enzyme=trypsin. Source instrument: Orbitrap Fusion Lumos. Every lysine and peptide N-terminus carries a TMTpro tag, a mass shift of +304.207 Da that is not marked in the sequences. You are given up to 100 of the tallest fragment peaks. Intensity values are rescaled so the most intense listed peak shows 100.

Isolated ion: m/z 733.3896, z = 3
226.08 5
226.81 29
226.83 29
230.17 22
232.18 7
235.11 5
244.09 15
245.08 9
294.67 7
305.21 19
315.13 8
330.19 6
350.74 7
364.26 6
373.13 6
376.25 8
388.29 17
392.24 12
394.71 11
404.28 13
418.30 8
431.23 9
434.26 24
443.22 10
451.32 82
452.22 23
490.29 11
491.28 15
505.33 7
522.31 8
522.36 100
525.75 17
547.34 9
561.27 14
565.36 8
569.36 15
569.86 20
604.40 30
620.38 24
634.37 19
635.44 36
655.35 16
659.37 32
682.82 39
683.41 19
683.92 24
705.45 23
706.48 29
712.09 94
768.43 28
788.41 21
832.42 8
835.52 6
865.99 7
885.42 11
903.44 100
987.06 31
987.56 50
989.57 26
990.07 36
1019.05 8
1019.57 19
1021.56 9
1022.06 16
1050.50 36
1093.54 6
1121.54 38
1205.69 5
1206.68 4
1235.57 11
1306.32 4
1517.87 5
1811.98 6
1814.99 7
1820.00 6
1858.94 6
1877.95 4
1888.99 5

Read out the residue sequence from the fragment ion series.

The precursor sits at m/z 733.3896 with charge 3+, so the neutral mass is 2197.147 Da.

y fragments, read from the C-terminus, starting with one water and one proton (19.018):
y1 451.32: +432.30 = K(+304.21)
y2 522.36: +71.04 = A
y3 635.44: +113.08 = L/I
y4 706.48: +71.04 = A
y5 835.52: +129.04 = E
What is left from the last y ion to MH+: 1362.63 = an unread stretch

b series from the N-terminal end, starting value H+ (1.007):
b1 434.26: +433.25 = E with the terminal +304.21
b2 491.28: +57.02 = G
b4 659.37: +168.09 = a gap, perhaps A + P
b5 788.41: +129.04 = E
b6 903.44: +115.03 = D
b7 1050.50: +147.06 = F
b8 1121.54: +71.04 = A

The complement of y 835.52 lies 242.10 from b 1121.54: a gap, perhaps N + Q

So far the sequence reads EG[gap 168.09]EDFA[gap 242.10]EALAK, with masses in place of the unread parts. Read L as L or I.

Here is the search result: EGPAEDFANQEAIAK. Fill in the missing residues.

168.09: PA, 168.090 by calculation
242.10: NQ, 242.102 by calculation
Whole peptide: calculated 2197.151 Da, measured 2197.147.

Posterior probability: 99%
Peak annotations:
451.32 y(1)
522.36 y(2)
635.44 y(3)
706.48 y(4)
835.52 y(5)
434.26 b(1)
491.28 b(2)
659.37 b(4)
788.41 b(5)
903.44 b(6)
1050.50 b(7)
1121.54 b(8)
505.33 y(2)-NH3
885.42 b(6)-H2O
1093.54 a(8)
305.21 whole tag